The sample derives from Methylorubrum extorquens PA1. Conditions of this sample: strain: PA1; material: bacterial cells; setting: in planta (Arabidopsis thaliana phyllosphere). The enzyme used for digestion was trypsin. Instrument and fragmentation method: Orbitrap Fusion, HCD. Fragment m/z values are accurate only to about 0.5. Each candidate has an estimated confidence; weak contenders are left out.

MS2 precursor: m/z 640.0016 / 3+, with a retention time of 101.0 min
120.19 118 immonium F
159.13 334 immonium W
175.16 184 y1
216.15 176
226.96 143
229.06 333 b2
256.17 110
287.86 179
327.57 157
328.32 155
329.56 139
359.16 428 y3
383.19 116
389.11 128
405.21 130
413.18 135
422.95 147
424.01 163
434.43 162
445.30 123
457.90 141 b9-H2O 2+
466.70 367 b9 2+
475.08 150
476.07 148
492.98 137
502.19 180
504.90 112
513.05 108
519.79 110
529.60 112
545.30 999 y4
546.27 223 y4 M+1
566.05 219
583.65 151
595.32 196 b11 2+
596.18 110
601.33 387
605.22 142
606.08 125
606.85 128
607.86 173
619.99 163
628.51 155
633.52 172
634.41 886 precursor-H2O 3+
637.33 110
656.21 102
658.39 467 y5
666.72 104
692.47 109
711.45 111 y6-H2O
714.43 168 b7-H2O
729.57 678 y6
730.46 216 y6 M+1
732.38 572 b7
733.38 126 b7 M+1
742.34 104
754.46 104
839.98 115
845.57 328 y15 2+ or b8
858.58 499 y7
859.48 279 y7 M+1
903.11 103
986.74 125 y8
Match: MPAFEGVLSQEALWAIR
Est. probability: 0.99
Mods: none
Theoretical neutral mass: 1916.9819 Da
Protein: Cytochrome c-550 PedF (BK022_18165, A0A1S1P1L9)
Position in protein: 115-131
Taxon: Methylorubrum extorquens
Order not shown by the fragments: M1-P2, A3-V7, L8-S9, A15-I16